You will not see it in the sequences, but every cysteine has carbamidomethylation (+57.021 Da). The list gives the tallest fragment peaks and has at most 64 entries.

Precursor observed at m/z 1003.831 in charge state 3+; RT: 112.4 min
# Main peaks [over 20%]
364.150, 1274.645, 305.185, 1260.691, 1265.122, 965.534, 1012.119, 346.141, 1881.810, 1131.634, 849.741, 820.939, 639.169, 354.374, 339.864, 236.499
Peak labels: 305.185 is y3+ +TGK, 965.534 is y9+, 364.150 is b3+ +EAY, 1265.122 is y24-H2O++, 346.141 is b3-H2O+
Peptide matches:
1. EAYVSCQNQGADLLSIHSAAELAYITGK [60%]

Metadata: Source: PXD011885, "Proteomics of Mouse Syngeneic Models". The sample originates from Mus musculus. Sample details: strain: F9; tumor type: teratocarcinoma; extract: membrane-enriched fraction. Protease used: trypsin. Measured on Q Exactive (HCD).